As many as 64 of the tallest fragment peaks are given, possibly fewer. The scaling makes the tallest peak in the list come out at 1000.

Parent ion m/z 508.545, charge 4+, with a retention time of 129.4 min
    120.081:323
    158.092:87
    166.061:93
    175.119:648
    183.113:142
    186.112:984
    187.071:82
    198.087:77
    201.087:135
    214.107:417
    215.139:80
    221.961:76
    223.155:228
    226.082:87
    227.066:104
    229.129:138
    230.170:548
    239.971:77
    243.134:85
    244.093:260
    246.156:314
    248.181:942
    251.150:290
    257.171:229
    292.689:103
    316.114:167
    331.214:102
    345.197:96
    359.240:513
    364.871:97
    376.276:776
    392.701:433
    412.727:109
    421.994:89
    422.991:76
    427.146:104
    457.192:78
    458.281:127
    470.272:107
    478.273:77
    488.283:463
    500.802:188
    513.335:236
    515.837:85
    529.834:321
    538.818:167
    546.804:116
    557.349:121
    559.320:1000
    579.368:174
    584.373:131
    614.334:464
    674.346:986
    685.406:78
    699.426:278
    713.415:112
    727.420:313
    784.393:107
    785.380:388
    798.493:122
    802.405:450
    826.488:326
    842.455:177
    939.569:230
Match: [+229.1629]-Q[-17.0265]VSSLVLHIEEAHK[+229.1629]
Probability: 0.70
Explained peaks:
ion	m/z
tag ion	230.170
y2²⁺	257.171
y3²⁺	292.689
y7³⁺	364.871
y1	376.276
y5-H2O²⁺	412.727
y6²⁺	478.273
y2	513.335
b8²⁺	538.818
y7²⁺	546.804
y3	584.373
b4	614.334
a5	699.426
y4	713.415
b5	727.420
a6	798.493
b6	826.488
y5	842.455
b7	939.569

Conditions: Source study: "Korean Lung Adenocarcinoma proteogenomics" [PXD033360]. Taxonomy: Homo sapiens. Conditions of this sample: material: lung tissue; clinical group: never-smoker lung adenocarcinoma without EGFR or ALK alteration; extract: tryptic peptides, high-pH reversed-phase fraction, global proteome; fraction: 6. The digestion used trypsin. Fragment spectra were generated by HCD and measured on Q Exactive.